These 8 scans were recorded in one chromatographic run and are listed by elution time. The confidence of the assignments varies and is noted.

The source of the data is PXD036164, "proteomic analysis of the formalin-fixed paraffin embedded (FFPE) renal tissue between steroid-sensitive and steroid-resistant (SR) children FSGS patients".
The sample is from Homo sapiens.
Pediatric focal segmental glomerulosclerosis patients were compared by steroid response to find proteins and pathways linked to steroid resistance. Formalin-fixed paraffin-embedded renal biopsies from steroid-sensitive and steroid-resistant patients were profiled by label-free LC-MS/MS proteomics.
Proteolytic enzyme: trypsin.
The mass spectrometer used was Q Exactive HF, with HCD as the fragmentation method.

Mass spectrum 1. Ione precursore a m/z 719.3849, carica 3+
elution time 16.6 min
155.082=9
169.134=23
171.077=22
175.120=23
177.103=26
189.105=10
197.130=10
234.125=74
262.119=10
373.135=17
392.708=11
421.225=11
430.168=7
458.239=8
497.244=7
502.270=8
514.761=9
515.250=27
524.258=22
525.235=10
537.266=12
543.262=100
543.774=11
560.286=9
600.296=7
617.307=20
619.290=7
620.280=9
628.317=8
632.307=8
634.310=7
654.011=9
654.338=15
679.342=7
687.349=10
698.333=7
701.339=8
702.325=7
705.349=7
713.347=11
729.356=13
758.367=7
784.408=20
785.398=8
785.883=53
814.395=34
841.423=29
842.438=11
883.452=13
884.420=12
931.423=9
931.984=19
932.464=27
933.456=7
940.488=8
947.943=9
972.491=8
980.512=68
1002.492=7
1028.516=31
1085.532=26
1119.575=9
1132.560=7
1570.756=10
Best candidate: PVPPPRPESTGTVGPGQAQQR
ID confidence: strong, 90%
Labelled peaks:
169.134,a2
175.120,y1
197.130,b2
392.708,y7++
421.225,y8++
502.270,y4
600.296,b12-NH3++
687.349,y6
784.408,y7
841.423,y8
883.452,y17++
931.984,y18++
940.488,y9
980.512,y19++

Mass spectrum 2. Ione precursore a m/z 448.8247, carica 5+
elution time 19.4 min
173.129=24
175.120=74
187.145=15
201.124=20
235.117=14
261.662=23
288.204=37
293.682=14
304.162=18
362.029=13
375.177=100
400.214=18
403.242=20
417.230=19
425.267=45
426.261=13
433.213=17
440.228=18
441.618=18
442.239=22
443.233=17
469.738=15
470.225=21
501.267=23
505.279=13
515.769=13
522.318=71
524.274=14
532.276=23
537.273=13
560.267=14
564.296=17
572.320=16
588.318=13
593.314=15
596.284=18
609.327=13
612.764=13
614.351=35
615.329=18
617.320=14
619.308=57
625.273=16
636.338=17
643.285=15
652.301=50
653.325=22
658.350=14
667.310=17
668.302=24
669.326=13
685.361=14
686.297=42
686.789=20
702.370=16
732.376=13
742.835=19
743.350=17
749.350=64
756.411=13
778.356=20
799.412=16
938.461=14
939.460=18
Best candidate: [Formyl]-SHHGEHERPEFIAYPHLR
ID confidence: very weak, 30%
Labelled peaks:
175.120,y1
261.662,y4++
288.204,y2
425.267,y3
522.318,y4
564.296,y9-H2O++
612.764,b10++
686.297,b11++
742.835,b12++
756.411,y6
778.356,b13++

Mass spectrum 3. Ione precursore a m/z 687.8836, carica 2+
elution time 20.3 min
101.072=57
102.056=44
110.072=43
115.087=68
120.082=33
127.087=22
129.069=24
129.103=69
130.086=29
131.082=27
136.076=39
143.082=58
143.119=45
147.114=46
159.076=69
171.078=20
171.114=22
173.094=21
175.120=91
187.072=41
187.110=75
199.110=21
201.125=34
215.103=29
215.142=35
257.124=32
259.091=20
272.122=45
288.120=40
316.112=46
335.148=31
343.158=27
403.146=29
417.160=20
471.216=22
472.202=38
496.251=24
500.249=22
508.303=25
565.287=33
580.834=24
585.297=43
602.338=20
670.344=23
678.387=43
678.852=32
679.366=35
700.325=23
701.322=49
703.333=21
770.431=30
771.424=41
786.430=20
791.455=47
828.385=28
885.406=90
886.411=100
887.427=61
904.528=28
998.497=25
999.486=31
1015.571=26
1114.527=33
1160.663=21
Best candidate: DVGAQILLHSH[Carbamidomethyl]K
ID confidence: weak, 40%
Other contenders: DVGAQILLH[Carbamidomethyl]SHK, very weak, 35%
Labelled peaks for the leading candidate:
101.072,immonium Q
110.072,immonium H
129.103,y1-H2O
130.086,y1-NH3
147.114,y1
187.110,a2
215.103,b2
257.124,int. GAQ
272.122,b3
343.158,b4
471.216,b5
565.287,y4
580.834,y10++
679.366,precursor-NH3++
791.455,y6
904.528,y7
1015.571,y8-NH3
1160.663,y10

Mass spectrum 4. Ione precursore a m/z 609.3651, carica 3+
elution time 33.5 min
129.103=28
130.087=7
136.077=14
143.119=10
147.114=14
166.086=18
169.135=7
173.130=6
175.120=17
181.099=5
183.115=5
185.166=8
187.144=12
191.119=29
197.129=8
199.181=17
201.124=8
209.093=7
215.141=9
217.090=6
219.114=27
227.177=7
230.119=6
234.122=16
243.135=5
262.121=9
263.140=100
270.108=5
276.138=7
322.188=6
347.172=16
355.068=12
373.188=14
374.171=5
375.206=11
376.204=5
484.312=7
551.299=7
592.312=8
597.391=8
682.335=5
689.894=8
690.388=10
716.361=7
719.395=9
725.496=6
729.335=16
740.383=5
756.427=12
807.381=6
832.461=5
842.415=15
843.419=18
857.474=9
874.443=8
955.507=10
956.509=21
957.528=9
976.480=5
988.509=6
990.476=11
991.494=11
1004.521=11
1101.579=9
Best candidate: K[Methyl]IEVIKPGDLGVDLTSK
ID confidence: very weak, 30%
Other contenders: KIE[Methyl]VIKPGDLGVDLTSK, very weak, 10%
Labelled peaks for the leading candidate:
129.103,y1-H2O
130.087,y1-NH3
147.114,y1
484.312,b4
551.299,y11++
597.391,b5
689.894,b13++
719.395,y7
725.496,b6
832.461,y8
1004.521,y10
1101.579,y11

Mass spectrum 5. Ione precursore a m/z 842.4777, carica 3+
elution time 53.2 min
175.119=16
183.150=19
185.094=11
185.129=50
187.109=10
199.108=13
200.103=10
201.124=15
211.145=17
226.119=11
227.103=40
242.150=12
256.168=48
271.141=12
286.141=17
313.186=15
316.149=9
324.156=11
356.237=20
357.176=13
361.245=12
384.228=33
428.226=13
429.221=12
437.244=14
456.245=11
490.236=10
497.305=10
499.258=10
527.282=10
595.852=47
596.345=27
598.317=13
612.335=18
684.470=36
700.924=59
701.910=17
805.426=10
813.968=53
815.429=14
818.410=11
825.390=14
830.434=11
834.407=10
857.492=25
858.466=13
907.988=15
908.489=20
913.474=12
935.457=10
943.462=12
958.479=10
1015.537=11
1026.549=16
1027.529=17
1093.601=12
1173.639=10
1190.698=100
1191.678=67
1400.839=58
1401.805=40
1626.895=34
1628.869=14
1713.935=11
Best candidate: IAAAGLDVTSPEPLPTNH[Carbamidomethyl]PLLTLK
ID confidence: moderate, 70%
Labelled peaks:
183.150,int. PL-CO
185.094,int. SP
185.129,b2
199.108,int. PT
200.103,int. AAG
201.124,int. VT
211.145,int. PL
227.103,int. PE
242.150,int. AGL
256.168,b3
271.141,int. AAAG
286.141,int. GLD
313.186,int. AAGL
316.149,int. DVT
324.156,int. PEP
361.245,y3
384.228,b5
437.244,int. PEPL
497.305,b6
595.852,y10++
612.335,b7
684.470,y6
700.924,y12++
813.968,y14++
857.492,y15++
907.988,y16++
908.489,y16++ M+1
1026.549,b20++
1190.698,y10
1400.839,y12
1626.895,y14
1713.935,y15

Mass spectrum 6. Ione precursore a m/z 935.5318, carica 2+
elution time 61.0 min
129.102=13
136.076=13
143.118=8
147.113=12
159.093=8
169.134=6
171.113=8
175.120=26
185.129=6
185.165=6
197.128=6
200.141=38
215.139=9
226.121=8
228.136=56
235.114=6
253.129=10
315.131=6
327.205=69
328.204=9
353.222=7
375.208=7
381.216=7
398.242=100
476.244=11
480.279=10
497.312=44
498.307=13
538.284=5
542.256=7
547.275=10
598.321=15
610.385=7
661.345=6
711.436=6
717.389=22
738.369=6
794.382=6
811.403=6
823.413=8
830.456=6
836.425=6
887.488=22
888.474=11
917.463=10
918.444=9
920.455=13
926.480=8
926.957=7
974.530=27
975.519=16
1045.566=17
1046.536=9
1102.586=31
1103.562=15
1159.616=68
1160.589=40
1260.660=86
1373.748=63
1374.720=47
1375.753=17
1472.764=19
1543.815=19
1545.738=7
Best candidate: [Carbamidomethyl]-GLVAVITGGASGLGLATAER
ID confidence: moderate, 70%
Labelled peaks:
143.118,int. VA-CO
171.113,int. VA
175.120,y1
185.129,int. LA
197.128,int. IT-H2O
200.141,a2
215.139,int. IT
228.136,b2
327.205,b3
398.242,b4
476.244,y4
497.312,b5
547.275,y5
610.385,b6
711.436,b7
717.389,y7
887.488,y9
974.530,y10
1045.566,y11
1102.586,y12
1159.616,y13
1260.660,y14
1373.748,y15
1543.815,y17

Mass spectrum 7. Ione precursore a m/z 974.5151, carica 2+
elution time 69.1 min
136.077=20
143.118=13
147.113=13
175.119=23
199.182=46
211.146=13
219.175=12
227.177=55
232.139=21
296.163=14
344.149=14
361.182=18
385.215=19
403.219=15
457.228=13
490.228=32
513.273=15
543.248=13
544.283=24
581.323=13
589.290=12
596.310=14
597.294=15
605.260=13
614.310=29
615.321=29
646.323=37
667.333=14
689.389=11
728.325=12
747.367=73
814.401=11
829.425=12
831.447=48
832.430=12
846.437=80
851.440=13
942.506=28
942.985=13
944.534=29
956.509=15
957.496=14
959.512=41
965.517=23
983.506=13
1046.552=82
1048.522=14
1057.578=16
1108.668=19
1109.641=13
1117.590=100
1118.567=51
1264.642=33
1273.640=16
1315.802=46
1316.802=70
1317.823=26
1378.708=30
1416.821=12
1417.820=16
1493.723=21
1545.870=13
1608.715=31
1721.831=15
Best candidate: ILLDDNFASIVTGVEEGR
ID confidence: very strong, 99%
Labelled peaks:
175.119,y1
199.182,a2
227.177,b2
232.139,y2
361.182,y3
457.228,int. LLDD
490.228,y4
589.290,y5
646.323,y6
667.333,b6-NH3
747.367,y7
814.401,b7-NH3
846.437,y8
942.506,y9-NH3
959.512,y9
965.517,precursor-H2O++
1046.552,y10
1117.590,y11
1264.642,y12
1378.708,y13
1493.723,y14
1721.831,y16

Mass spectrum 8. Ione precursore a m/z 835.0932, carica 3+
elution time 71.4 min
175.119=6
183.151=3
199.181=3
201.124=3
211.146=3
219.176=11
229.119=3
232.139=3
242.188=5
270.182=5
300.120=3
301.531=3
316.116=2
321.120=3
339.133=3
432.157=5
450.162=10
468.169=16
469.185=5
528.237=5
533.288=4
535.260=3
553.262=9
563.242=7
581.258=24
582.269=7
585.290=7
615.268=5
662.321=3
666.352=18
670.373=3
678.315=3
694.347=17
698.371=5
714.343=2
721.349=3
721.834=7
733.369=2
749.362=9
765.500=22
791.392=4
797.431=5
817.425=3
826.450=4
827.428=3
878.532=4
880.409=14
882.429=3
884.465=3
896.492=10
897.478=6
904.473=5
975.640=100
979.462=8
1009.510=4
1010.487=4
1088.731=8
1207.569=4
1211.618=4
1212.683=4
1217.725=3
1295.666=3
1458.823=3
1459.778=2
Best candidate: [Carbamidomethyl]-LVEEGIVSPSDLDLVMSEGLGMR
ID confidence: moderate, 75%
Labelled peaks:
175.119,y1
242.188,a2
270.182,b2
533.288,y5
585.290,b5
662.321,y6
670.373,a6
698.371,b6
749.362,y7
797.431,b7
880.409,y8
884.465,b8
979.462,y9
1207.569,y11